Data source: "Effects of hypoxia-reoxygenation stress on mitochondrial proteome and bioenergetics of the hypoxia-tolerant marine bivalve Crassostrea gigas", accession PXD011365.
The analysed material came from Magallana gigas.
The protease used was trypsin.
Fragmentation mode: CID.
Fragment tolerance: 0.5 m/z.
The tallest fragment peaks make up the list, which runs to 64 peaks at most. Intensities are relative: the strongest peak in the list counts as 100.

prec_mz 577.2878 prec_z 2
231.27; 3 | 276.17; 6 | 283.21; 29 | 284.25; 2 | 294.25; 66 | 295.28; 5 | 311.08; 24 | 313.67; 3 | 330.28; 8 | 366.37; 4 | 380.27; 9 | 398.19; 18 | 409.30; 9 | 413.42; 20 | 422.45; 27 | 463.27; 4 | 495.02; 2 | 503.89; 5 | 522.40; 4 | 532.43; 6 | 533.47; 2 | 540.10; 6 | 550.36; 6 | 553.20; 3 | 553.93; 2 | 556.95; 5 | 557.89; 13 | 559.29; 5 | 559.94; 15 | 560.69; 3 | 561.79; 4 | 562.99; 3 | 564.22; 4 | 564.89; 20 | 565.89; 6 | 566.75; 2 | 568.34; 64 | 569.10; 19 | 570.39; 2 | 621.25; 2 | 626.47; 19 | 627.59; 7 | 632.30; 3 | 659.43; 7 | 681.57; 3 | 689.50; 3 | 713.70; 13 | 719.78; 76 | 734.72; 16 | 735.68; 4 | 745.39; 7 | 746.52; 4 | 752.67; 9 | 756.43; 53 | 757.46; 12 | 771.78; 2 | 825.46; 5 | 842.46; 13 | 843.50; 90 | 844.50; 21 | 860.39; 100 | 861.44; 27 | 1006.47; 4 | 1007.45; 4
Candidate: FYSPHIDFK (near certain, 99%)
PTMs: none; Calculated mass: 1152.5604 Da; Share of listed intensity explained: 68%; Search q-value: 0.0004; Stretches of unproven order: none
Ion assignments:
294.25: y2+ +FK
409.30: y3+ +D
522.40: y4+ +I
659.43: y5+ +H
330.28: y5++
756.43: y6+ +P
843.50: y7+ +S
422.45: y7++
1006.47: y8+ +Y
503.89: y8++
311.08: b2+ +FY
398.19: b3+ +S
632.30: b5+ +PH
745.39: b6+ +I
860.39: b7+ +D
1007.45: b8+ +F
276.17: y2-H2O+
825.46: y7-H2O+
413.42: y7-H2O++
380.27: b3-H2O+
842.46: b7-H2O+
283.21: a2+
568.34: parent-H2O++
746.52: b6+ isotope
757.46: y6+ isotope
844.50: y7+ isotope
861.44: b7+ isotope